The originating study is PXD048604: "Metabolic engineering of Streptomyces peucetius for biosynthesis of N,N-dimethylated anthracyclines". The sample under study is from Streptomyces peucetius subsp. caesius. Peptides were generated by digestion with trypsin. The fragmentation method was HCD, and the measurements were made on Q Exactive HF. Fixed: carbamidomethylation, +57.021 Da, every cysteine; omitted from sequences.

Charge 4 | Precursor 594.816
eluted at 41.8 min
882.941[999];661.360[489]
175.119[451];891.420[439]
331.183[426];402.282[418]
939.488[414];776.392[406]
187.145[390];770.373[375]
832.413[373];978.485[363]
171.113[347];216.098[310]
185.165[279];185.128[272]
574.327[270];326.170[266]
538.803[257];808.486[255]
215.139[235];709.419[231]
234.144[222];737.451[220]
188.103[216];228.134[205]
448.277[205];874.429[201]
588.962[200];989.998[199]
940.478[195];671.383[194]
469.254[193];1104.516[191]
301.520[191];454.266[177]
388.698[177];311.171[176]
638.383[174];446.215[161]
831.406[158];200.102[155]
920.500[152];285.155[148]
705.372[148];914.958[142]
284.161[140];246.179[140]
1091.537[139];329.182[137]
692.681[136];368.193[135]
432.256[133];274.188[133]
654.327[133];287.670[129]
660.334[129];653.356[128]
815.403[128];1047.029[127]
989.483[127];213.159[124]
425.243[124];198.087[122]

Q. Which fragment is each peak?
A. 882.941 [y16^2]; 661.360 [y6]; 175.119 [y1]; 891.420 [y8]; 331.183 [y6^2]; 402.282 [y3]; 939.488 [y17^2]; 776.392 [y7]; 187.145 [internal TL-CO]; 832.413 [y15^2]; 171.113 [b2]; 216.098 [internal NT]; 574.327 [y5]; 215.139 [internal TL]; 188.103 [internal NT-CO]; 228.134 [internal IN]; 874.429 [y16-NH3^2]; 588.962 [y16^3]; 989.998 [y18^2]; 388.698 [y7^2]; 311.171 [internal INT-H2O]; 446.215 [y8^2]; 285.155 [internal GIN]; 1091.537 [y10]; 329.182 [internal INT]; 274.188 [y2]; 287.670 [y5^2]; 660.334 [y12^2]; 1047.029 [y19^2]; 198.087 [internal NT-H2O]

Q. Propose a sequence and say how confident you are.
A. LGINTLTSTRVESIDDSGDKVR
Certainty: 0.99
Close rivals: none found

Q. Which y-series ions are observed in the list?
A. y1, y2, y3, y5, y6, y7, y8, y10, y12, y15, y16, y17, y18 and y19.